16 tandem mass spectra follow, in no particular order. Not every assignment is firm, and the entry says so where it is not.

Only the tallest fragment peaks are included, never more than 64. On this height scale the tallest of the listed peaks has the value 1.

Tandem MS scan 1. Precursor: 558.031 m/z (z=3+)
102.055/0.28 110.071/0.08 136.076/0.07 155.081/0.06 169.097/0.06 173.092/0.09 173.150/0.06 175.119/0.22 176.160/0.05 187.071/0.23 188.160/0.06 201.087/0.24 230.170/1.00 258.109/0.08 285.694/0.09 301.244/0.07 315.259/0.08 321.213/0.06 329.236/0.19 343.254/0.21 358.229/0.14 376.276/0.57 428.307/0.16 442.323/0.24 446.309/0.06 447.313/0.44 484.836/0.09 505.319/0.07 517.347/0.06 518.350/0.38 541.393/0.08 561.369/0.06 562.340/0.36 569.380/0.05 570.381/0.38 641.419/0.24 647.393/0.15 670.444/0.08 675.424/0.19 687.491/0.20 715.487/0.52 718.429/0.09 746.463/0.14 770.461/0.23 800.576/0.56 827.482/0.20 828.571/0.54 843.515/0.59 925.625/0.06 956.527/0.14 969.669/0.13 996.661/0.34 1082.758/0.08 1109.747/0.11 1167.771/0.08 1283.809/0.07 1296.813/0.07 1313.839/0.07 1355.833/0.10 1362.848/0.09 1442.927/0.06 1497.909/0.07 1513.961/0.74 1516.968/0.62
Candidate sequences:
#1 [+229.1629]-QK[+229.1629]LPALGEK[+229.1629] with an M+1 precursor, secure
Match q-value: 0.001
From protein: Transforming acidic coiled-coil-containing protein 2 (TACC2, O95359)
Order taken from the database: none
Ions assigned: 102.055: immonium E | 230.170: intact tag | 358.229: b1 | 376.276: y1 | 505.319: y2 | 562.340: y3 | 675.424: y4 | 687.491: a2 | 715.487: b2 | 746.463: y5 | 800.576: a3 | 828.571: b3 | 843.515: y6 | 925.625: b4 | 996.661: b5 | 1109.747: b6

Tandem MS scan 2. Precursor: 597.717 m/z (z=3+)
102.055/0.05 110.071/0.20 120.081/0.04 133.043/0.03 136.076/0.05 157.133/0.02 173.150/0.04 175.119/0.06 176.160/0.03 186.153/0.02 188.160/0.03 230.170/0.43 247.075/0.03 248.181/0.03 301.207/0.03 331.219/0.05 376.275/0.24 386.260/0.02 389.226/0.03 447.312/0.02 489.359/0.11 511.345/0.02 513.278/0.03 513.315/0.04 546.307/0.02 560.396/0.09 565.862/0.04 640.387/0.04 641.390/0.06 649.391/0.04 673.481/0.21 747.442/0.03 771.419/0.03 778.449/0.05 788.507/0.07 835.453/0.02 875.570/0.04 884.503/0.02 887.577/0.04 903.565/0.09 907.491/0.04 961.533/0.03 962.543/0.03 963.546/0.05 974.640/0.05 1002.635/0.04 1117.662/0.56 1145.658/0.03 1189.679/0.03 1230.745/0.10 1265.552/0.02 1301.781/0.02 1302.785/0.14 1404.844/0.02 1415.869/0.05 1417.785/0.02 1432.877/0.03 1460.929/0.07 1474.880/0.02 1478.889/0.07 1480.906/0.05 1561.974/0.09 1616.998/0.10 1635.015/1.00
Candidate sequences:
#1 [+229.1629]-TSQK[+229.1629]VDLALK[+229.1629] with an M+1 precursor, secure
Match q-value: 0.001
From protein: Transient receptor potential cation channel subfamily M member 4 (TRPM4, Q8TD43)
Order taken from the database: S2-Q3
Ions assigned: 230.170: intact tag | 331.219: b1 | 376.275: y1 | 489.359: y2 | 546.307: b3 | 560.396: y3 | 673.481: y4 | 788.507: y5 | 875.570: a4 | 887.577: y6 | 903.565: b4 | 974.640: a5 | 1002.635: b5 | 1117.662: b6 | 1230.745: b7 | 1301.781: b8 | 1302.785: b8 isotope

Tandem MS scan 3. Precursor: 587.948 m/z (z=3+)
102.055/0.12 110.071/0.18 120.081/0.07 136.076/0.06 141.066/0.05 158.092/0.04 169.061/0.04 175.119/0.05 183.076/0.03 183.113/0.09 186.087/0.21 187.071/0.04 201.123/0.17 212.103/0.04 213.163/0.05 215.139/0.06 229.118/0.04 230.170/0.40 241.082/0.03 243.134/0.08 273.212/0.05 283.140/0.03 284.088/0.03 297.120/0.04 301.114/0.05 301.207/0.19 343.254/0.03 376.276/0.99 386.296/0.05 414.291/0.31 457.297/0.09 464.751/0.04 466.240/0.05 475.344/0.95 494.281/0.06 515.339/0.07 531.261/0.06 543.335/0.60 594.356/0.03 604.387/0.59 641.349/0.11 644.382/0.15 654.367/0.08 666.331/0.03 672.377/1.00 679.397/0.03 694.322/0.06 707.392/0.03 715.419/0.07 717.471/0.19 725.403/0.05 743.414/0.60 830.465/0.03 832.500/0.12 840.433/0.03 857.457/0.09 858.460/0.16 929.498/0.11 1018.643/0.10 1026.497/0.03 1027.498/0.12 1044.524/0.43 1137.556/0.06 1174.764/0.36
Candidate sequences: no reliable match

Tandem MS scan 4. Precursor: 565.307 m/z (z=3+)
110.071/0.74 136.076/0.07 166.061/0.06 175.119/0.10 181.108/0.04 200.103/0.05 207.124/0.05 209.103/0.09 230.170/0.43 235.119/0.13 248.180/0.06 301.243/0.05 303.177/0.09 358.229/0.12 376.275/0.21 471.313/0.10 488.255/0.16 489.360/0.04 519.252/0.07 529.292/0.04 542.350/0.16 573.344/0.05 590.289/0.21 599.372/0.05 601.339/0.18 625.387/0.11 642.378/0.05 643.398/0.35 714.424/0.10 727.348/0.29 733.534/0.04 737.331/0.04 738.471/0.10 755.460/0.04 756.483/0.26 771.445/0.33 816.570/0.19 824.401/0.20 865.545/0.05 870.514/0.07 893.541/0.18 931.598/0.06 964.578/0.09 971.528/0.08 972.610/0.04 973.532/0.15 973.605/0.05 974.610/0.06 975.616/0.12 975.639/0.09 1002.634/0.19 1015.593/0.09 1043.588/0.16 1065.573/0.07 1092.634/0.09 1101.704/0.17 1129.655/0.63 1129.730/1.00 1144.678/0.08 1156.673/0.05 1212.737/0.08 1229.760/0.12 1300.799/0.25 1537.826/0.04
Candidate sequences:
#1 [+229.1629]-EEILGVPHASEQR, secure
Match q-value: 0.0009
From protein: NBAS subunit of NRZ tethering complex (NBAS, A2RRP1)
Peptide ends: one end was not made by the enzyme
Order taken from the database: E1-E2, S10-E11
Ions assigned: 110.071: immonium H | 175.119: y1 | 230.170: intact tag | 303.177: y2 | 488.255: b2 | 519.252: y4 | 573.344: a3 | 590.289: y5 | 601.339: b3 | 714.424: b4 | 727.348: y6 | 771.445: b5 | 824.401: y7 | 870.514: b6

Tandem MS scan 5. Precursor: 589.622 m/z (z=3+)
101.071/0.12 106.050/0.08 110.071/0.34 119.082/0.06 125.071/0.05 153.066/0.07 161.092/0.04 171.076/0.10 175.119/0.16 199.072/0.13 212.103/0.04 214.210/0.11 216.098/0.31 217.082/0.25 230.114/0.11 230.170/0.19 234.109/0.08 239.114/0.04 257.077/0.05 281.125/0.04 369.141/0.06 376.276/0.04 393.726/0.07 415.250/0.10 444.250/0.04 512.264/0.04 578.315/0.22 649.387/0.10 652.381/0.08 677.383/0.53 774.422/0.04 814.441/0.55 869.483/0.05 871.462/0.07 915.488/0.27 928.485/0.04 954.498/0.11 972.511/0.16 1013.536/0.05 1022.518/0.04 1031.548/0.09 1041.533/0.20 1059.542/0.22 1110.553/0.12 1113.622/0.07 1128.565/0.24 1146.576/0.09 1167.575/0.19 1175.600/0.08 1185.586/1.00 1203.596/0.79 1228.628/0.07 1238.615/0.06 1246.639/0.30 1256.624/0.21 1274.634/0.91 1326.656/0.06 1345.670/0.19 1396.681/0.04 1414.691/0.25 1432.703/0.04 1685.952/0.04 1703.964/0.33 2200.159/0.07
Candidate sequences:
#1 [+229.1629]-GQYVHTGSSGAASTQS, secure
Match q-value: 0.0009
From protein: Fructose-bisphosphate aldolase B (ALDOB, P05062)
Peptide ends: one end was not made by the enzyme
Order taken from the database: G1-Q2
Ions assigned: 101.071: immonium Q | 106.050: y1 | 110.071: immonium H | 212.103: internal TQ-H2O | 216.098: y2-H2O | 217.082: y2-NH3 | 230.114: internal TQ | 230.170: intact tag | 234.109: y2 | 239.114: internal HT | 415.250: b2 | 578.315: b3 | 649.387: a4 | 677.383: b4 | 814.441: b5 | 915.488: b6 | 954.498: b7-H2O | 972.511: b7 | 1031.548: a8 | 1041.533: b8-H2O | 1059.542: b8 | 1128.565: b9-H2O | 1146.576: b9 | 1175.600: a10 | 1185.586: b10-H2O | 1203.596: b10 | 1246.639: a11 | 1256.624: b11-H2O | 1274.634: b11 | 1345.670: b12 | 1414.691: b13-H2O | 1432.703: b13

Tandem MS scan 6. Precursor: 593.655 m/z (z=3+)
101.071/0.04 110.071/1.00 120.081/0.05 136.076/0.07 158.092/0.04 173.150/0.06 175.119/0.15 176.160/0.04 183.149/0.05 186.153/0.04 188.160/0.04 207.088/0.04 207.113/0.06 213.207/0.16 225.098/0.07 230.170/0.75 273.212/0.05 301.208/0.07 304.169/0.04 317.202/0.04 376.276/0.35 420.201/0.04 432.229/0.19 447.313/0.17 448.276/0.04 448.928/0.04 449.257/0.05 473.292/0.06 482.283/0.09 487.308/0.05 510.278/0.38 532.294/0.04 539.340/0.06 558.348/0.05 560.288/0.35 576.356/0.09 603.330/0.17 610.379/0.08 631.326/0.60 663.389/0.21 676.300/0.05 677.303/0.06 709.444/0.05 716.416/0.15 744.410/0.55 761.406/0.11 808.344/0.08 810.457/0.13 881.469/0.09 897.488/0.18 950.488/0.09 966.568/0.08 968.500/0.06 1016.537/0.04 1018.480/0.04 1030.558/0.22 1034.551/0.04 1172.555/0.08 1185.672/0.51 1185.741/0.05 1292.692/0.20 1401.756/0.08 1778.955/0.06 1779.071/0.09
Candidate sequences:
#1 [+229.1629]-SDQALHSFSEAK[+229.1629] with an M+1 precursor, secure
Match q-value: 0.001
From protein: Lymphocyte antigen 75 (LY75, O60449)
Order taken from the database: none
Ions assigned: 101.071: immonium Q | 110.071: immonium H | 120.081: immonium F | 207.088: internal HS-H2O | 225.098: internal HS | 230.170: intact tag | 317.202: b1 | 376.276: y1 | 432.229: b2 | 447.313: y2 | 532.294: a3 | 558.348: y3-H2O | 560.288: b3 | 576.356: y3 | 603.330: a4 | 631.326: b4 | 663.389: y4 | 716.416: a5 | 744.410: b5 | 810.457: y5 | 881.469: b6 | 897.488: y6 | 950.488: b7-H2O | 968.500: b7 | 1016.537: y7-H2O | 1034.551: y7

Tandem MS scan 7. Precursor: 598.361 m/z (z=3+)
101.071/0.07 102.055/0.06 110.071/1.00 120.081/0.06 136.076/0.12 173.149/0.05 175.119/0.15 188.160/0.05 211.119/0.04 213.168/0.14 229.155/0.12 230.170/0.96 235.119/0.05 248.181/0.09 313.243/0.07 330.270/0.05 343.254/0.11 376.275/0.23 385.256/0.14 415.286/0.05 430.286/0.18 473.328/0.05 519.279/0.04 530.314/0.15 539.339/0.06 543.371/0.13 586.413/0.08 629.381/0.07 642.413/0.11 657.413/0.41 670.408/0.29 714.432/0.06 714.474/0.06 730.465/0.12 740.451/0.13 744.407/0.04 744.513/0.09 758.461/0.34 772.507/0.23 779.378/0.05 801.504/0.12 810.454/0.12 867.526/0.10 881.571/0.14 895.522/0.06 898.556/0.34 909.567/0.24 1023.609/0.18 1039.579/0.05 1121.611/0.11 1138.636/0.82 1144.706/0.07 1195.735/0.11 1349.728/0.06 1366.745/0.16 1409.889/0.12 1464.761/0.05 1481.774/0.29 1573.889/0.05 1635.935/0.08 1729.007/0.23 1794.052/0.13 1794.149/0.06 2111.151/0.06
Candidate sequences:
#1 [+229.1629]-LSINTHPSQK[+229.1629]PL, secure
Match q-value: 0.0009
From protein: Complement C3 (C3, P01024)
Peptide ends: one end was not made by the enzyme
Order taken from the database: P11-L12
Ions assigned: 101.071: immonium Q | 110.071: immonium H | 229.155: y2 | 230.170: intact tag | 343.254: b1 | 430.286: b2 | 543.371: b3 | 586.413: y3 | 657.413: b4 | 670.408: internal PSQK[+229.1629] | 714.474: y4 | 730.465: a5 | 740.451: b5-H2O | 758.461: b5 | 801.504: y5 | 867.526: a6 | 895.522: b6 | 898.556: y6

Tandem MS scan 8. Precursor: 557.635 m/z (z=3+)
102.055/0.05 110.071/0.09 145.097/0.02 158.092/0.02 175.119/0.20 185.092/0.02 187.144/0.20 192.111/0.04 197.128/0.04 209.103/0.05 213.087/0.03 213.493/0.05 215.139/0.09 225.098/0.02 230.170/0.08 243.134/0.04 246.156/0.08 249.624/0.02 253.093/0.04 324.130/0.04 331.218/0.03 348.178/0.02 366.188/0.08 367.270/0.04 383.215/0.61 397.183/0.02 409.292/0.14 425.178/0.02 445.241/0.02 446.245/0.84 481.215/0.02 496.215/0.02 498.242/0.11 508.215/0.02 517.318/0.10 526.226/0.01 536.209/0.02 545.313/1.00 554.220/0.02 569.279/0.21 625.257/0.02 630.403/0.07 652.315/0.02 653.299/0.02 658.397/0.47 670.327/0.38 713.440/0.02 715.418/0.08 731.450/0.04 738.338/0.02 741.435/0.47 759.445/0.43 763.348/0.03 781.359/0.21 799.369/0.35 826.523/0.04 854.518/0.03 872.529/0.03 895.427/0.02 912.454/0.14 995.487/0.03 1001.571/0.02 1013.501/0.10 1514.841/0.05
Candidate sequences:
#1 [+229.1629]-TDVITIETADHAR, secure
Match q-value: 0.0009
From protein: Major vault protein (MVP, Q14764)
Peptide ends: one end was not made by the enzyme
Order taken from the database: none
Ions assigned: 102.055: immonium E | 110.071: immonium H | 158.092: y1-NH3 | 175.119: y1 | 187.144: internal IT-CO | 192.111: y3++ | 197.128: internal IT-H2O | 209.103: internal HA | 215.139: internal IT | 225.098: internal DH-CO | 230.170: intact tag | 243.134: internal IE | 246.156: y2 | 249.624: y4++ | 253.093: internal DH | 324.130: internal ADH | 331.218: b1 | 366.188: y3-NH3 | 383.215: y3 | 425.178: internal TADH | 446.245: b2 | 481.215: y4-NH3 | 498.242: y4 | 517.318: a3 | 545.313: b3 | 569.279: y5 | 630.403: a4 | 652.315: y6-H2O | 653.299: y6-NH3 | 658.397: b4 | 670.327: y6 | 731.450: a5 | 741.435: b5-H2O | 759.445: b5 | 781.359: y7-H2O | 799.369: y7 | 854.518: b6-H2O | 872.529: b6 | 895.427: y8-NH3 | 912.454: y8 | 995.487: y9-H2O | 1001.571: b7 | 1013.501: y9

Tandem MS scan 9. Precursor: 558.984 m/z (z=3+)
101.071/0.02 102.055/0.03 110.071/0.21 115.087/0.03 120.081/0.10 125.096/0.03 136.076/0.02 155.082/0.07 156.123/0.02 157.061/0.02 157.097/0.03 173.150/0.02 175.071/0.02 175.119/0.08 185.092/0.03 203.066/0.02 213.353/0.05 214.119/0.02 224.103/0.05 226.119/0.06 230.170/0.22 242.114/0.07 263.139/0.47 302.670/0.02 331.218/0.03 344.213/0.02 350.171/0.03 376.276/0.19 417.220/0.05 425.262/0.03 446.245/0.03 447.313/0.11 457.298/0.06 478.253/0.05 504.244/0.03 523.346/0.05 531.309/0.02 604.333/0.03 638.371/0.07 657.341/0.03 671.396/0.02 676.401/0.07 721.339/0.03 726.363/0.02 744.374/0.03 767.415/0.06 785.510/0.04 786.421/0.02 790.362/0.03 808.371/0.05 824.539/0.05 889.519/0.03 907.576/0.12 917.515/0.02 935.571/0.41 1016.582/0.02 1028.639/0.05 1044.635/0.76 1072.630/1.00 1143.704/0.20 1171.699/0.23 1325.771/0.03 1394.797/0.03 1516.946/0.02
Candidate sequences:
#1 [+229.1629]-YK[+229.1629]GQHVPGSPF, probable
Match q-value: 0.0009
From protein: Filamin-A (FLNA, P21333)
Peptide ends: one end was not made by the enzyme
Order taken from the database: Y1-Q4, P7-G8, P10-F11
Ions assigned: 101.071: immonium Q | 110.071: immonium H | 120.081: immonium F | 136.076: immonium Y | 155.082: internal PG | 157.097: internal SP-CO | 185.092: internal SP | 224.103: internal PGS-H2O | 230.170: intact tag | 242.114: internal PGS | 263.139: y2 | 350.171: y3 | 504.244: y5 | 907.576: a4 | 935.571: b4 | 1044.635: a5 | 1072.630: b5 | 1143.704: a6 | 1171.699: b6 | 1325.771: b8 | 1394.797: b9-H2O

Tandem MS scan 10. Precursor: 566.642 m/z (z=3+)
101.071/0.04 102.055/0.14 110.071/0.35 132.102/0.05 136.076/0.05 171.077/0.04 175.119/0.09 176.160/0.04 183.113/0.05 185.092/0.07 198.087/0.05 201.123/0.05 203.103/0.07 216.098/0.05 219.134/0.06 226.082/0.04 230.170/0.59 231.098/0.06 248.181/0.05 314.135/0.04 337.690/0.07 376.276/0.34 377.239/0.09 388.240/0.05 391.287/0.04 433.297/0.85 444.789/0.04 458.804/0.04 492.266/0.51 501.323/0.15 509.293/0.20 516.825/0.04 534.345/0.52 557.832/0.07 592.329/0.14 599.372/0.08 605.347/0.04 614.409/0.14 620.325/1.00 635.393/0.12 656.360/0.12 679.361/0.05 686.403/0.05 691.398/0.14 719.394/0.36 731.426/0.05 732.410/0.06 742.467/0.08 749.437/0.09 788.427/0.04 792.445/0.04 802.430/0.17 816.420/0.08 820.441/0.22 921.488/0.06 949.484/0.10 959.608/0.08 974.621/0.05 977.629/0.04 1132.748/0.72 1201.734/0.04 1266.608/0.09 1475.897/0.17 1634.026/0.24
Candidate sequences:
#1 [+229.1629]-FDQVTENTTGK[+229.1629], secure
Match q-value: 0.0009
From protein: Serpin B3 (SERPINB3, P29508)
Peptide ends: one end was not made by the enzyme
Order taken from the database: none
Ions assigned: 101.071: immonium Q | 102.055: immonium E | 183.113: internal VT-H2O | 185.092: internal TT-H2O | 198.087: internal NT-H2O | 201.123: internal VT | 203.103: internal TT | 216.098: internal NT | 230.170: intact tag | 231.098: internal TE | 376.276: y1 | 377.239: b1 | 433.297: y2 | 492.266: b2 | 534.345: y3 | 592.329: a3 | 620.325: b3 | 635.393: y4 | 691.398: a4 | 719.394: b4 | 731.426: y5-H2O | 732.410: y5-NH3 | 749.437: y5 | 792.445: a5 | 802.430: b5-H2O | 820.441: b5 | 921.488: a6 | 949.484: b6

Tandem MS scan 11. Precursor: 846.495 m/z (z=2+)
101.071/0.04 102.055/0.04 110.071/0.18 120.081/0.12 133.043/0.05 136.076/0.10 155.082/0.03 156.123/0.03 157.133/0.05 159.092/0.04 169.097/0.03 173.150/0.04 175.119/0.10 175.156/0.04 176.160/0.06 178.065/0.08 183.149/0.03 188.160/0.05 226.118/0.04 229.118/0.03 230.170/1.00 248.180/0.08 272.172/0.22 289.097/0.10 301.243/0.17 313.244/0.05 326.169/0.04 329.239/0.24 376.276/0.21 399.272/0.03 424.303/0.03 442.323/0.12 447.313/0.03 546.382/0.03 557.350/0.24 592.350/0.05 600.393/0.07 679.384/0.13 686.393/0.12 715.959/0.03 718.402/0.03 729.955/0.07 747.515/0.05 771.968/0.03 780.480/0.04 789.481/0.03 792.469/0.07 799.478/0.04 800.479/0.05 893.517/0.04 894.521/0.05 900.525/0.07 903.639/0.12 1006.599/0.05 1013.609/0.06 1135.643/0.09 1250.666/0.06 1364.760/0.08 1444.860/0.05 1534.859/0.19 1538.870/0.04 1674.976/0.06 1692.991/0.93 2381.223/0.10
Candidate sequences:
#1 [+229.1629]-VLDELTLSK[+229.1629]TD, secure
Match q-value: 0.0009
From protein: Keratin, type I cytoskeletal 13 (KRT13, P13646)
Peptide ends: one end was not made by the enzyme
Order taken from the database: K9-D11
Ions assigned: 102.055: immonium E | 230.170: intact tag | 301.243: a1 | 329.239: b1 | 442.323: b2 | 557.350: b3 | 592.350: y3 | 679.384: y4 | 686.393: b4 | 792.469: y5 | 799.478: b5 | 893.517: y6 | 900.525: b6 | 1006.599: y7 | 1013.609: b7 | 1135.643: y8 | 1250.666: y9

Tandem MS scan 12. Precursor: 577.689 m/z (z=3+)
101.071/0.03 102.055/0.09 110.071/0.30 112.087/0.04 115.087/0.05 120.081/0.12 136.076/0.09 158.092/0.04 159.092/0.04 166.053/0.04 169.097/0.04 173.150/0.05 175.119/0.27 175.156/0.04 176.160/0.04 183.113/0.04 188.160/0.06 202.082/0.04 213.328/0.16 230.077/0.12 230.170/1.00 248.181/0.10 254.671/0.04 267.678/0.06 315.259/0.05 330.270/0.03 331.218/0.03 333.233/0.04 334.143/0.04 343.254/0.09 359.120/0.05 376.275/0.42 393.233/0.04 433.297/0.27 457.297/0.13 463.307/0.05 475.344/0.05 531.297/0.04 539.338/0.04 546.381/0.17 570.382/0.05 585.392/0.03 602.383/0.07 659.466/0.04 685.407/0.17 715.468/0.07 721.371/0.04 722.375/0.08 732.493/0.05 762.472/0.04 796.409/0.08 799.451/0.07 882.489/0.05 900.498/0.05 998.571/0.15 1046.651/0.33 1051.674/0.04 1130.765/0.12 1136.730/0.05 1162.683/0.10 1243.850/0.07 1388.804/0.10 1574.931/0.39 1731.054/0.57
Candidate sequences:
#1 [+229.1629]-LNLN[+0.9840]NTVLSK[+229.1629]R, secure
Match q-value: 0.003
From protein: Bifunctional glutamate/proline--tRNA ligase (EPRS1, P07814)
Order taken from the database: L8-K10
Ions assigned: 112.087: immonium R-NH3 | 158.092: y1-NH3 | 175.119: y1 | 230.170: intact tag | 315.259: a1 | 343.254: b1 | 457.297: b2 | 570.382: b3 | 602.383: y3-NH3 | 685.407: b4 | 715.468: y4-NH3 | 732.493: y4 | 799.451: b5 | 882.489: b6-H2O | 900.498: b6 | 1046.651: y7 | 1388.804: y10 | 1731.054: precursor

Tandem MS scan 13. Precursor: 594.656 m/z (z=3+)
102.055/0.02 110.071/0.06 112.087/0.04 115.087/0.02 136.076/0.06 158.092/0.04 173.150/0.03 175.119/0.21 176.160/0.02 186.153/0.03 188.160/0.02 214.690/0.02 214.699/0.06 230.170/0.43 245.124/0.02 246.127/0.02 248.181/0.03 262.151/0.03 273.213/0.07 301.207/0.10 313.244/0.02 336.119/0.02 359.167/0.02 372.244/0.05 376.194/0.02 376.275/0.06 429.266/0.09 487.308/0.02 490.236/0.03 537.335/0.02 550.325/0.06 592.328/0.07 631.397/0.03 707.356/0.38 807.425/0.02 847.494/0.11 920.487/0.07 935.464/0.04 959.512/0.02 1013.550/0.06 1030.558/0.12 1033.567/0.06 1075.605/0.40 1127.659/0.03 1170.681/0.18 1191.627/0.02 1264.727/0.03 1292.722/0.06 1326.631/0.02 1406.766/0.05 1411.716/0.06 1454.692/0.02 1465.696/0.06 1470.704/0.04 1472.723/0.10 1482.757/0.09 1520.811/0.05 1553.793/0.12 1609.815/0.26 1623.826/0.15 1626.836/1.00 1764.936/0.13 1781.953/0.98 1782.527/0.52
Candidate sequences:
#1 [+229.1629]-AAGYDVEK[+229.1629]NNSR, secure
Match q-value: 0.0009
Peptide ends: one end was not made by the enzyme
Order taken from the database: V6-E7
Ions assigned: 102.055: immonium E | 112.087: immonium R-NH3 | 136.076: immonium Y | 158.092: y1-NH3 | 175.119: y1 | 230.170: intact tag | 245.124: y2-NH3 | 262.151: y2 | 273.213: a1 | 301.207: b1 | 336.119: internal GYD | 359.167: y3-NH3 | 372.244: b2 | 376.194: y3 | 429.266: b3 | 490.236: y4 | 592.328: b4 | 707.356: b5 | 847.494: y5 | 935.464: b7 | 959.512: y6-NH3 | 1075.605: y7 | 1264.727: a8 | 1292.722: b8 | 1406.766: b9 | 1520.811: b10 | 1781.953: precursor

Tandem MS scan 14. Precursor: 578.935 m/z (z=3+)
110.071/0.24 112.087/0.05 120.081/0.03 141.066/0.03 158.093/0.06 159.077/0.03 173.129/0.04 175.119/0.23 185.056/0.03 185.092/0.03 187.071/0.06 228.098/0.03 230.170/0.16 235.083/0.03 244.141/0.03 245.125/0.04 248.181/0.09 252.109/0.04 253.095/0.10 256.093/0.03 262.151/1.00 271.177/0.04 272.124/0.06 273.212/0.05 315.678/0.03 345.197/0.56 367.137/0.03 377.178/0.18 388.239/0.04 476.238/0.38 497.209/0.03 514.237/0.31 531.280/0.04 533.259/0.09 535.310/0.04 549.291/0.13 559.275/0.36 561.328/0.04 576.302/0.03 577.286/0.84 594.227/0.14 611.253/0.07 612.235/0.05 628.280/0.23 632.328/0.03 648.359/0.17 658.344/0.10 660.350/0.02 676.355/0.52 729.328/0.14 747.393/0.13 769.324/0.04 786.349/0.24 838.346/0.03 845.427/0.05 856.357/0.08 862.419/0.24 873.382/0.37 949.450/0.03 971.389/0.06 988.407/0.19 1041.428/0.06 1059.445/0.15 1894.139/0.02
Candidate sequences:
#1 [+229.1629]-N[+0.9840]MTVADSGTNHDSR, secure
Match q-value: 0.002
From protein: Periplakin (PPL, O60437)
Order taken from the database: none
Ions assigned: 110.071: immonium H | 112.087: immonium R-NH3 | 141.066: internal GT-H2O | 158.093: y1-NH3 | 159.077: internal GT | 175.119: y1 | 187.071: internal AD | 230.170: intact tag | 244.141: y2-H2O | 245.125: y2-NH3 | 252.109: internal NH | 253.095: internal HD | 262.151: y2 | 345.197: b1 | 367.137: internal NHD | 377.178: y3 | 476.238: b2 | 497.209: y4-NH3 | 514.237: y4 | 549.291: a3 | 559.275: b3-H2O | 577.286: b3 | 611.253: y5-NH3 | 628.280: y5 | 648.359: a4 | 658.344: b4-H2O | 676.355: b4 | 729.328: y6 | 747.393: b5 | 769.324: y7-NH3 | 786.349: y7 | 856.357: y8-NH3 | 862.419: b6 | 873.382: y8 | 949.450: b7 | 971.389: y9-NH3 | 988.407: y9 | 1041.428: y10-H2O | 1059.445: y10

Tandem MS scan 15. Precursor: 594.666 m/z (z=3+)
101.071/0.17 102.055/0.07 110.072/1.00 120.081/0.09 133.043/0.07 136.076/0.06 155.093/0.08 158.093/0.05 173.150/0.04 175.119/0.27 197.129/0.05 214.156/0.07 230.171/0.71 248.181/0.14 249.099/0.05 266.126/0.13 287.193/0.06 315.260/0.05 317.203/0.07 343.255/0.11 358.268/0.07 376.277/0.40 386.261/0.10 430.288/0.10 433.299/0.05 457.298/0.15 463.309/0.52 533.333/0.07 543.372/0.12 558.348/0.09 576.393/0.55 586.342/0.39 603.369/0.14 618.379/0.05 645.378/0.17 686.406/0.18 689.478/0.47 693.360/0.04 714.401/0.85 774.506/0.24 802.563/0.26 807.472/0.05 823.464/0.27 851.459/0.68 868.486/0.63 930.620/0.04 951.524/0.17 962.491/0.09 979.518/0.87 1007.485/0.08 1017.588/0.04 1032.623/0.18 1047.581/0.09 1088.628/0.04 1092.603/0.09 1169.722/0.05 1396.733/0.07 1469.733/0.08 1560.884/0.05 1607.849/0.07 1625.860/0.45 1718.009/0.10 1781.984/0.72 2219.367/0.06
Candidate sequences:
#1 [+229.1629]-GVFC[+57.0215]AGADLK[+229.1629]ER with an M+1 precursor, probable
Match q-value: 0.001
From protein: Enoyl-CoA hydratase domain-containing protein 2, mitochondrial (ECHDC2, Q86YB7)
Order taken from the database: G6-D8, L9-E11
Ions assigned: 102.055: immonium E | 120.081: immonium F | 133.043: immonium C(cam) | 158.093: y1-NH3 | 175.119: y1 | 230.171: intact tag | 287.193: b1 | 358.268: a2 | 386.261: b2 | 533.333: b3 | 693.360: b4 | 774.506: y4 | 1007.485: b8 | 1017.588: y7 | 1088.628: y8

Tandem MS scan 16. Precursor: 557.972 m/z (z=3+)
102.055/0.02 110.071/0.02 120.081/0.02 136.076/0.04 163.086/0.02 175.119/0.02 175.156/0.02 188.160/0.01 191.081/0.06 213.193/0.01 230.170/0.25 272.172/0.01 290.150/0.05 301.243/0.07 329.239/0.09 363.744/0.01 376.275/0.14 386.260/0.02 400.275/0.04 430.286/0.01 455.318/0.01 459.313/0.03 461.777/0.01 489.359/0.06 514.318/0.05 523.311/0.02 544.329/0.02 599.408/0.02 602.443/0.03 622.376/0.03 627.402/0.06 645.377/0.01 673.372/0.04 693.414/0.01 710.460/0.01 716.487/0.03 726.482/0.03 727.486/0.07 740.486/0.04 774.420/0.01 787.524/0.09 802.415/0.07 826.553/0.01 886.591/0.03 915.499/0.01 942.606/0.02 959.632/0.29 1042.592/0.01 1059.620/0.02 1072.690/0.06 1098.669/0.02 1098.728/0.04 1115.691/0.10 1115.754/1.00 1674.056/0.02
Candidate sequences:
#1 [+229.1629]-SLNEELAYM[+15.9949]K[+229.1629], probable
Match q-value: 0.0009
Peptide ends: one end was not made by the enzyme
Order taken from the database: S1-L2, A7-Y8
Ions assigned: 102.055: immonium E | 136.076: immonium Y | 230.170: intact tag | 376.275: y1 | 430.286: b2 | 459.313: y2-CH4SO | 523.311: y2 | 544.329: b3 | 622.376: y3-CH4SO | 645.377: a4 | 673.372: b4 | 693.414: y4-CH4SO | 774.420: a5 | 802.415: b5 | 915.499: b6

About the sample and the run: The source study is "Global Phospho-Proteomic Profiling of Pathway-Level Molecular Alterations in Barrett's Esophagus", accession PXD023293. Taxon: Homo sapiens. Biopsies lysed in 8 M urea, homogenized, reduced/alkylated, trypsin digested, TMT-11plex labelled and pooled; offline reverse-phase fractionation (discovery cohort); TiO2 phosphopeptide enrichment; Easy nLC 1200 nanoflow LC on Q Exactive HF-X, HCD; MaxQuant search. The protease used was trypsin. Instrument used: Q Exactive HF-X. Note that fragments of known charge are reported as if singly charged.